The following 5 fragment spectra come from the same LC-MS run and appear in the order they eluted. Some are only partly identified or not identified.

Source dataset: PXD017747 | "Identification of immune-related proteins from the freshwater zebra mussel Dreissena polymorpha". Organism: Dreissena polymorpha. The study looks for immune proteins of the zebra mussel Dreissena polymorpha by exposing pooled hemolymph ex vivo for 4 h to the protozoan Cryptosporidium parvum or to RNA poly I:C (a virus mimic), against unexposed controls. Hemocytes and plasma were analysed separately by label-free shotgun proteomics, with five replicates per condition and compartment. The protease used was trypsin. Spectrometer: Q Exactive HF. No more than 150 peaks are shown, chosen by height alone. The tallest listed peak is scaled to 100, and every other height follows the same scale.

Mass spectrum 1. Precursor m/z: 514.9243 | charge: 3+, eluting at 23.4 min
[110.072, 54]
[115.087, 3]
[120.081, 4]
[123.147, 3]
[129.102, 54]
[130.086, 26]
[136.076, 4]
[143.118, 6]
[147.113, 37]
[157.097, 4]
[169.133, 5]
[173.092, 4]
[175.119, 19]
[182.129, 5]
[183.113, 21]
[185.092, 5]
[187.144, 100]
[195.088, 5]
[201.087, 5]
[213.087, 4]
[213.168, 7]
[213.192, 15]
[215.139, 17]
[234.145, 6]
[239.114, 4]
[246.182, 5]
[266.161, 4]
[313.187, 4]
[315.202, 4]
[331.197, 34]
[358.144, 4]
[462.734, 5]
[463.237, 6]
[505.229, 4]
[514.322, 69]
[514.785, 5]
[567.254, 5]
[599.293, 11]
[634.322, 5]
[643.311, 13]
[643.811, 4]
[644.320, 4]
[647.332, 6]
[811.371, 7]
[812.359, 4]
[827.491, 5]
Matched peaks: none made
Best hit: no reliable match

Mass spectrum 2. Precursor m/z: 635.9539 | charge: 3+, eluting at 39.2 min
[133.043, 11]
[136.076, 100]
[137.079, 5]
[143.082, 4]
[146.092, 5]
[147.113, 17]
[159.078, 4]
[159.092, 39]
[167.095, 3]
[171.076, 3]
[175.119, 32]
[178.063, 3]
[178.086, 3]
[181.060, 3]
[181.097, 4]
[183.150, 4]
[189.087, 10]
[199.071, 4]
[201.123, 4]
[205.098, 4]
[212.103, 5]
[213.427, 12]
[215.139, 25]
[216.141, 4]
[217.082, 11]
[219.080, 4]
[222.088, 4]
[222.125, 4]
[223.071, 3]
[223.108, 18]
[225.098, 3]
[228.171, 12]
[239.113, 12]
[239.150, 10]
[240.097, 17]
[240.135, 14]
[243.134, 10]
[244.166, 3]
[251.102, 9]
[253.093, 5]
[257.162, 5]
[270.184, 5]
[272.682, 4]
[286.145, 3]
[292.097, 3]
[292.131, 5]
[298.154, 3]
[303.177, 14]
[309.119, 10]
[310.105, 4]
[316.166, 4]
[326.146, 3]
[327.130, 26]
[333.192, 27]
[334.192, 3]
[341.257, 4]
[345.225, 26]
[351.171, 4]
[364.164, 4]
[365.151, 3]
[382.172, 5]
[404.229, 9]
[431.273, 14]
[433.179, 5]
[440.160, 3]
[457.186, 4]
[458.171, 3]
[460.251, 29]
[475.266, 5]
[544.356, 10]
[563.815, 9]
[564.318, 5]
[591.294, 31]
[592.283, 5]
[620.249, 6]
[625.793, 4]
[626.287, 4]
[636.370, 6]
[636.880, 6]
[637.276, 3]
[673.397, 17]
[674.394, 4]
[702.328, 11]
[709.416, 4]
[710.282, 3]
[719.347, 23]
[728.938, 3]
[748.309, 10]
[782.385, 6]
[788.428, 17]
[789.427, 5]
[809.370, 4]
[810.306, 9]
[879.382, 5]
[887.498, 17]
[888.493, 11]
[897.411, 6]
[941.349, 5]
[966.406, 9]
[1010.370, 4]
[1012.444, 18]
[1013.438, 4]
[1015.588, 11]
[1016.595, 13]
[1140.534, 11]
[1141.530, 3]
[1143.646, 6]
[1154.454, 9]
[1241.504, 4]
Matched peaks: y1 +K 147.113, y2 +W 333.192, y3 +A 404.229, y4 +A 475.266, y7 +GSY 782.385, y8 +D 897.411, y9 +D 1012.444, y10 +K 1140.534, y11-18(2+) 625.793, y11-17(2+) 626.287, b2-18 239.113, b2-17 240.097, b3-18 326.146, b3-17 327.130, b4-18 457.186, b4-17 458.171, b5-18 620.249, b6-18 748.309, Y immonium 136.076, W immonium 159.092, Y immonium+i 137.079, y2+i 334.192, y9+i 1013.438, y10+i 1141.530
Best hit: QQSMYQKDDGSYAAWK - very strong
Theoretical neutral mass: 1904.8363 Da

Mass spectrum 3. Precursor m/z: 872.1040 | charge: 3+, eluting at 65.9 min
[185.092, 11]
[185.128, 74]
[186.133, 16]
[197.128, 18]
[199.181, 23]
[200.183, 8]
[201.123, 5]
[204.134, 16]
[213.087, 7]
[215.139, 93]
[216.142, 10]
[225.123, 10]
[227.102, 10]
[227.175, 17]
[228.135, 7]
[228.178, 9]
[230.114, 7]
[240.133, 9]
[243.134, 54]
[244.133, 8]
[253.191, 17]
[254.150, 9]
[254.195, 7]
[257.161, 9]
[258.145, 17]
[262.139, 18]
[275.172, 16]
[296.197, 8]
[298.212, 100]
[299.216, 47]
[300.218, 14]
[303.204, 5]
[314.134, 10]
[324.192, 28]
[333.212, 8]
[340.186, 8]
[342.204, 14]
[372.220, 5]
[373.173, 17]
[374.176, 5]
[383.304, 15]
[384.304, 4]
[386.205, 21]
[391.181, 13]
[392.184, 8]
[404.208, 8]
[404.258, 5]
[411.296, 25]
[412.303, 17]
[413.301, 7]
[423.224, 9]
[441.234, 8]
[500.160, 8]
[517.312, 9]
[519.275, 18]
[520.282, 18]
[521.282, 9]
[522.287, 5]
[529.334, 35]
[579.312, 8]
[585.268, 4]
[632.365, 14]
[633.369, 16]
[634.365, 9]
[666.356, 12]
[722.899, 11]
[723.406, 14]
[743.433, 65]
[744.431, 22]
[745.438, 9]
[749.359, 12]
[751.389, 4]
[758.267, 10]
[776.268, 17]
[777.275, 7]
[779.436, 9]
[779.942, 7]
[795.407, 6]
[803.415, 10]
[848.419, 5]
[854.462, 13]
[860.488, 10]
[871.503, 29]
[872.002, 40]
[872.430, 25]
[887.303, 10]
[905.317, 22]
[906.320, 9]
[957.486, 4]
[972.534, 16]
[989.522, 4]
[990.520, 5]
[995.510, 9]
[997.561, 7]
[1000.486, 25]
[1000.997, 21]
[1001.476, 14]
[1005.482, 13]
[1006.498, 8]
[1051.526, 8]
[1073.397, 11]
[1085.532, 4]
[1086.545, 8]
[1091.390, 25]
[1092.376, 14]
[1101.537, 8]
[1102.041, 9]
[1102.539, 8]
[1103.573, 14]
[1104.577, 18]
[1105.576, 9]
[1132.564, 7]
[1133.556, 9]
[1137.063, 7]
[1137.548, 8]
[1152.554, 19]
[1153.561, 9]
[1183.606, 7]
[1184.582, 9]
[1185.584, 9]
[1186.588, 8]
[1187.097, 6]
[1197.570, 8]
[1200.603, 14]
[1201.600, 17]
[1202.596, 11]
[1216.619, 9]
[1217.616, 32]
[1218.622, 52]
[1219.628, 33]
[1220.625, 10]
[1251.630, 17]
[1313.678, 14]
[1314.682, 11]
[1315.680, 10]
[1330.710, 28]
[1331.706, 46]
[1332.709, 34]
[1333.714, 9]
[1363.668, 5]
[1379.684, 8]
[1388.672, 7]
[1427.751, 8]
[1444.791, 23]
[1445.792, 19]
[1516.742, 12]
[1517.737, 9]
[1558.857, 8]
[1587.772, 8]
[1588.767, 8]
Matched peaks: none made
Best hit: unidentified

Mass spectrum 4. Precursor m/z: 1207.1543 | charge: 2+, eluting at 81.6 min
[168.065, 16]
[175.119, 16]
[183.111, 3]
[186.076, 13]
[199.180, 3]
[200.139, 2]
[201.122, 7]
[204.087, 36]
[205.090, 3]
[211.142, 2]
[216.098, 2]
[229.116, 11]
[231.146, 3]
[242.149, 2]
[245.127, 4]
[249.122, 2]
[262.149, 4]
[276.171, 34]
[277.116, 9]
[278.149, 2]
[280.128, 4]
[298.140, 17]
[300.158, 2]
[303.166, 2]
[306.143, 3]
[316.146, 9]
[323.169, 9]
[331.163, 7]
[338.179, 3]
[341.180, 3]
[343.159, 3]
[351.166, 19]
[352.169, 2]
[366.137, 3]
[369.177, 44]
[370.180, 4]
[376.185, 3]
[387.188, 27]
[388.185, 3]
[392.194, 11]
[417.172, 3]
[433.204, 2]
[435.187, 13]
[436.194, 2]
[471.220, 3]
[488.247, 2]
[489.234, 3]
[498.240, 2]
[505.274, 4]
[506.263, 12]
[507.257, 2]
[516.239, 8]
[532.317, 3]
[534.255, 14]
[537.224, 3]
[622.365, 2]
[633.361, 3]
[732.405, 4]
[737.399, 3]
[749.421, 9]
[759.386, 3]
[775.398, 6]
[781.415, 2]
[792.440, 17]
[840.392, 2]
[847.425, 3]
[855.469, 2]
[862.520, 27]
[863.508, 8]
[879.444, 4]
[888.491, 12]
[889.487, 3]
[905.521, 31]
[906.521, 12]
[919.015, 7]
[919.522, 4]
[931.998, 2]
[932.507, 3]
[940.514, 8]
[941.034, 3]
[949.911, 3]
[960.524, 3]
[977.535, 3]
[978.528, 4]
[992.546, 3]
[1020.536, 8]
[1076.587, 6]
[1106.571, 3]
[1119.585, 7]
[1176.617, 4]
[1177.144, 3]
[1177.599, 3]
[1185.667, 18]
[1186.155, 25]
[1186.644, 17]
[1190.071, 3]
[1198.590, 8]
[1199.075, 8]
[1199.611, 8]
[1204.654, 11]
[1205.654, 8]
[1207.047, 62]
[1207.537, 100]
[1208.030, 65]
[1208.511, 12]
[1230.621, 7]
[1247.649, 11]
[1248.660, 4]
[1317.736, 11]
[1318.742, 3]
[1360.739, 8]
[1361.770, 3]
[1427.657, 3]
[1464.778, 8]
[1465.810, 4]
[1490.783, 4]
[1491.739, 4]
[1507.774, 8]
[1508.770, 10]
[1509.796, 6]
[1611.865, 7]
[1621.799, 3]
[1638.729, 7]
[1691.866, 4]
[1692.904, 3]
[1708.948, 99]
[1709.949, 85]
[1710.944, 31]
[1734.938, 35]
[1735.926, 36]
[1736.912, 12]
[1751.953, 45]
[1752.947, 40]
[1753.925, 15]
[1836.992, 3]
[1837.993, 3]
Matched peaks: none made
Best hit: no peptide assigned

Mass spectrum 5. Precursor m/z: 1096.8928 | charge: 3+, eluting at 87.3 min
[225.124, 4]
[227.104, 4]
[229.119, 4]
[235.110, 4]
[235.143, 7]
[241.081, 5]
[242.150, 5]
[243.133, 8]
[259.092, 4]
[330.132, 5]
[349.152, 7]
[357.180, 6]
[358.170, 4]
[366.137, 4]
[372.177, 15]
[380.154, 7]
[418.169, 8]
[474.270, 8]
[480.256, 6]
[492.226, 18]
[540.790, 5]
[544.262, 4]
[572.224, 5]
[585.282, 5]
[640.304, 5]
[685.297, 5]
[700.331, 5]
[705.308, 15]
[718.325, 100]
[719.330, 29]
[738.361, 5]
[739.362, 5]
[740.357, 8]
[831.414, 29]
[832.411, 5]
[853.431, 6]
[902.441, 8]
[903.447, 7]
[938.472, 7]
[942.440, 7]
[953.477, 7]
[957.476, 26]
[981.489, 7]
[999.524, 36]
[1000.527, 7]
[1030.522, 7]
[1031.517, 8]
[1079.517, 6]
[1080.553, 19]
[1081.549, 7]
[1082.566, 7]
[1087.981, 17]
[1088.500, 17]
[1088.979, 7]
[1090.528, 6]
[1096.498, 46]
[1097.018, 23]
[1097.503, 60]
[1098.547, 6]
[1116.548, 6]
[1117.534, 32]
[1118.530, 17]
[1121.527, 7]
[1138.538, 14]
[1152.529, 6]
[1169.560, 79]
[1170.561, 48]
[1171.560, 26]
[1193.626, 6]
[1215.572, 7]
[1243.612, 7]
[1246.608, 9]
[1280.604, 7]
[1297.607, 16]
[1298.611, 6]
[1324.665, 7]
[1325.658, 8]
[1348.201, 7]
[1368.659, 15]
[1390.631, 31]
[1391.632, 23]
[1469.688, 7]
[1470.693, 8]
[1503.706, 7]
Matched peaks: none made
Best hit: not identified